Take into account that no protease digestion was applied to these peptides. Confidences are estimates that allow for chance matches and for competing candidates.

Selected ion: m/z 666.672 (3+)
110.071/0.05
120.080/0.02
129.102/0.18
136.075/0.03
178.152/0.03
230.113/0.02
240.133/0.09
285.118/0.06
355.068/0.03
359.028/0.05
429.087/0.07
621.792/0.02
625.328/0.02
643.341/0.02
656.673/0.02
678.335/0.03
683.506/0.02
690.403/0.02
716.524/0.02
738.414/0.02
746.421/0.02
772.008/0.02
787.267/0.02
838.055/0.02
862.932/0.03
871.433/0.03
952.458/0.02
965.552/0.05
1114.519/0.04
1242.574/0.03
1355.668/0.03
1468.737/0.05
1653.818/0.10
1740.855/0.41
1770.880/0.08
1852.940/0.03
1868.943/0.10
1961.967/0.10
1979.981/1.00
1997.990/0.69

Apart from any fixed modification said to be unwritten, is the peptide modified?
Negative.

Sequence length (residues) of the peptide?
Its length is 16 residues.

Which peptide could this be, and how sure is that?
{"EKSGQIIQYDKFYIHE": "99%"}

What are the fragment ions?
* 110.07 = imm(H)
* 120.08 = imm(F)
* 136.08 = imm(Y)
* 240.13 = b2-H2O
* 285.12 = y2
* 621.79 = y9²⁺
* 625.33 = b6-H2O
* 643.34 = b6
* 678.34 = y10²⁺
* 738.41 = b7-H2O
* 1114.52 = y8
* 1242.57 = y9
* 1355.67 = y10
* 1468.74 = y11
* 1653.82 = y13
* 1740.86 = y14
* 1868.94 = y15
* 1997.99 = prec

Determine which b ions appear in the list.
b6.

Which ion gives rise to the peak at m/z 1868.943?
The peak at m/z 1868.943 belongs to y15, i.e. the last 15 residues (KSGQIIQYDKFYIHE), charge 1+.

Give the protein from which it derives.
Probable E3 ubiquitin-protein ligase HERC4 (HERC4, A0A3Q1LS42), residues 629 to 644.